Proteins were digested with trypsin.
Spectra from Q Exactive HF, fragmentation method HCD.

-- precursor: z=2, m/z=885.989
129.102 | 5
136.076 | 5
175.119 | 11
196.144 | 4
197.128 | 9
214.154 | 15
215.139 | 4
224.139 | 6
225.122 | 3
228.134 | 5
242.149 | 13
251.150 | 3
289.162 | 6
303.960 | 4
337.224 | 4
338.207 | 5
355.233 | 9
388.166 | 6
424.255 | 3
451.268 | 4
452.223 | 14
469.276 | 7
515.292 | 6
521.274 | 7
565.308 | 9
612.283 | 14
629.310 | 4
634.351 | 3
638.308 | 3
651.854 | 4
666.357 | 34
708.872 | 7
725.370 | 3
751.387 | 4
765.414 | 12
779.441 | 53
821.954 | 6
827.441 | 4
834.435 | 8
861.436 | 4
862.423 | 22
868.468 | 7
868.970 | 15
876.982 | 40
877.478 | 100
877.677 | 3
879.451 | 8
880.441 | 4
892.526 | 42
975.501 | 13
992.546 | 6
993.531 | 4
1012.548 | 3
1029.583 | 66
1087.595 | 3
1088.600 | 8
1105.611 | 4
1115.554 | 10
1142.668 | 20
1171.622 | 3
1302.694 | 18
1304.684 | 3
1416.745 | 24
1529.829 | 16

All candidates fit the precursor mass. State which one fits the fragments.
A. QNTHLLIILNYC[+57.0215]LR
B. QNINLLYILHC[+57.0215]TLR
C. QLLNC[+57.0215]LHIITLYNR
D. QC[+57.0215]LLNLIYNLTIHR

The peptide is QLLNC[+57.0215]LHIITLYNR (C).

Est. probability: 99%
Labelled peaks: imm. Y 136.076 | y1+ 175.119 | internal-IT-H2O 197.128 | a2+ 214.154 | internal-IT 215.139 | b2-H2O+ 224.139 | b2-NH3+ 225.122 | internal-LN 228.134 | b2+ 242.149 | internal-LH 251.150 | y2+ 289.162 | b3-H2O+ 337.224 | b3-NH3+ 338.207 | b3+ 355.233 | internal-LNC[+57.0215] 388.166 | b4-H2O+ 451.268 | y3+ 452.223 | b4+ 469.276 | y8++ 515.292 | y4+ 565.308 | b5-NH3+ 612.283 | b5+ 629.310 | y10++ 651.854 | y5+ 666.357 | y11++ 708.872 | b6-NH3+ 725.370 | y12++ 765.414 | y6+ 779.441 | y13++ 821.954 | b7-H2O+ 861.436 | b7-NH3+ 862.423 | precursor-H2O++ 876.982 | precursor-NH3++ 877.478 | b7+ 879.451 | y7+ 892.526 | b8-NH3+ 975.501 | b8+ 992.546 | y8-NH3+ 1012.548 | y8+ 1029.583 | b9-H2O+ 1087.595 | b9-NH3+ 1088.600 | b9+ 1105.611 | y9+ 1142.668 | y10+ 1302.694 | y11+ 1416.745 | y12+ 1529.829